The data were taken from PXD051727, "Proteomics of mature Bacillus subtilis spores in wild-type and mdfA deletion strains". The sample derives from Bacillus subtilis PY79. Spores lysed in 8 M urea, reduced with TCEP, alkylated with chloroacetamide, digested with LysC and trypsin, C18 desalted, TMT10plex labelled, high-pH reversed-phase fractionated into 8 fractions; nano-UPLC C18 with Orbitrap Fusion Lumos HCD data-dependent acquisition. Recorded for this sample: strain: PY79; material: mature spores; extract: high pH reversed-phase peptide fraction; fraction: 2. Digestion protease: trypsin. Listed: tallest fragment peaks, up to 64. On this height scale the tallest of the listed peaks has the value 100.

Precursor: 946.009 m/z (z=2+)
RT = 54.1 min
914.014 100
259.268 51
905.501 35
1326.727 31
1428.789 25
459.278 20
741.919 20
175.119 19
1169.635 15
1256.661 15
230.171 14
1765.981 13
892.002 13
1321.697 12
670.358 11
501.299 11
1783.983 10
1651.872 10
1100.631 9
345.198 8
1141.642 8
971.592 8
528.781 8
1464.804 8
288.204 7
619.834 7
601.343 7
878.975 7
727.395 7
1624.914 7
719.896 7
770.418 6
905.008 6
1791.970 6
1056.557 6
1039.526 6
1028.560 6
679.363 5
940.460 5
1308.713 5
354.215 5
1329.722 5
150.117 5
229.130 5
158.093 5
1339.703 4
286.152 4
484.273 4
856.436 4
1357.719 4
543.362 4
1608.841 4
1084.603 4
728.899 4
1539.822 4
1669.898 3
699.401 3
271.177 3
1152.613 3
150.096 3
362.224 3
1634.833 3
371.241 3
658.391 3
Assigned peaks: 175.12 [y(1)], 288.20 [y(2)], 345.20 [b(1)], 501.30 [b(2)], 727.40 [b(4)], 856.44 [b(5)], 1056.56 [b(7)], 528.78 [b(7)++], 1169.64 [b(8)], 1256.66 [b(9)], 1357.72 [b(10)], 679.36 [b(10)++], 728.90 [b(11)++], 158.09 [y(1)-NH3], 271.18 [y(2)-NH3], 371.24 [y(3)-CH4SO], 658.39 [y(6)-CH4SO], 971.59 [y(9)-CH4SO], 1100.63 [y(10)-CH4SO], 1326.73 [y(12)-CH4SO], 484.27 [b(2)-NH3], 940.46 [b(6)-NH3], 1039.53 [b(7)-NH3], 1152.61 [b(8)-NH3], 619.83 [b(9)-H2O++], 1339.70 [b(10)-H2O], 670.36 [b(10)-H2O++], 719.90 [b(11)-H2O++], 1539.82 [b(12)-CH4SO], 699.40 [a(4)], 1028.56 [a(7)], 1141.64 [a(8)], 1329.72 [a(10)], 914.01 [parent-CH4SO++], 230.17 [cleaved tag]
ID: [TMT6plex]-DRPEETVISTVM[Oxidation]LR - 99%
Modifications: a TMT 6/10/11-plex tag on the N-terminus and oxidation on M12
Share of listed intensity explained: 54%
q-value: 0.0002
Protein match: Ribonuclease R (rnr, O32231)
Residues: 518-531
Taxon: Bacillus subtilis
Residues whose order the peaks leave open: P3-E4, T6-V7